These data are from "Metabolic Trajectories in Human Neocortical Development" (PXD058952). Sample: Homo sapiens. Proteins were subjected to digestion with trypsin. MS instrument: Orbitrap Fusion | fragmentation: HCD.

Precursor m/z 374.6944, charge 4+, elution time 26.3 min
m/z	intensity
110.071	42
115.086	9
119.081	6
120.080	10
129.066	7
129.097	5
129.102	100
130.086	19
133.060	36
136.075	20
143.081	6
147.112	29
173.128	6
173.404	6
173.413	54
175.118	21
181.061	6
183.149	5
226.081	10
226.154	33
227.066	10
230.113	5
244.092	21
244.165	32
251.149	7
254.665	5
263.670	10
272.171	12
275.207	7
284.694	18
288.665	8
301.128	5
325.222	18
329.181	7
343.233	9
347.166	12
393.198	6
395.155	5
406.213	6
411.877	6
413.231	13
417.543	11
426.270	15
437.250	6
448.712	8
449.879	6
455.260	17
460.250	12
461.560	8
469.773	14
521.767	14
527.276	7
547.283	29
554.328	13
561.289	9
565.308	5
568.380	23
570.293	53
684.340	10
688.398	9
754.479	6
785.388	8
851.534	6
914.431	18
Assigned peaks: [(110.071, "Imm-H"), (329.181, "a3"), (347.166, "y3"), (393.198, "y7^2"), (448.712, "y8-18^2"), (460.250, "y4"), (461.560, "y12^3"), (521.767, "y9^2"), (547.283, "y5"), (561.289, "y10-18^2"), (570.293, "y10^2"), (684.340, "y6"), (785.388, "y7"), (914.431, "y8")]
ID: IDQPKETHSIGRD
Match probability: 0.99
Other possibilities: none in contention
Molecular formula: C62H102N20O23
Calculated mass: 1494.7427 Da
Bond coverage: 9 of 12
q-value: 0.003
Protein: Ester hydrolase C11orf54 (C11orf54, Q9H0W9)
Protein's organism: Homo sapiens
Stretches of unproven order: D2-Q3, G11-D13
Likely also present: AAKPSVPKVPK (3+), giving b2 143.081, y1 147.112, y2 244.165, y3 343.233, b5 455.260, b6 554.328, y5 568.380, y7 754.479, y8 851.534